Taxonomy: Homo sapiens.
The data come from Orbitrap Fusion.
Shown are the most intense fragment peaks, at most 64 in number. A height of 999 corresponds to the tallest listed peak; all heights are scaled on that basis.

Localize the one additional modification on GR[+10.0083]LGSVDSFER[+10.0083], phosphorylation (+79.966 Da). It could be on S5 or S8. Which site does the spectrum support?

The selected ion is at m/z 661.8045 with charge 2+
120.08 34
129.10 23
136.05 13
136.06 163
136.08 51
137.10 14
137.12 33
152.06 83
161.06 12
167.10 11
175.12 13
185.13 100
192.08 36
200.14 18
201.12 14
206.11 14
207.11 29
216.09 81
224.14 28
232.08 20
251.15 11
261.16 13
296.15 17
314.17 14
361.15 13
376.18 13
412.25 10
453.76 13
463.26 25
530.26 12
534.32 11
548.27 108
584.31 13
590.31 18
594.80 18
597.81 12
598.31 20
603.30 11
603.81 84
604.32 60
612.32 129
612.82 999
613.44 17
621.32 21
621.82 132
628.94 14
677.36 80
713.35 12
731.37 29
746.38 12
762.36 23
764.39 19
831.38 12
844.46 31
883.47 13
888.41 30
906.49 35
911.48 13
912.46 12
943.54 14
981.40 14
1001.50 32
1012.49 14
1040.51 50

The fragment evidence, y4 at 548.27 and y6 at 762.36, agrees with S5 but not with S8. Site: S5. Peptide: GR[+10.0083]LGS[+79.9663]VDSFER[+10.0083].

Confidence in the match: confident
Labelled peaks: 185.13 is y1 +R[+10.0083]; 314.17 is y2 +E; 548.27 is y4 +SF; 762.36 is y6 +VD; 224.14 is b2 +GR[+10.0083]; 530.26 is y4-H2O; 831.38 is y7-H3PO4; 888.41 is y8-H3PO4; 1001.50 is y9-H3PO4; 584.31 is y10-H3PO4(2+); 207.11 is b2-NH3; 463.26 is b5-H3PO4; 677.36 is b7-H3PO4; 764.39 is b8-H3PO4; 1040.51 is b10-H3PO4; 612.82 is prec-H3PO4(2+); 120.08 is imm(F)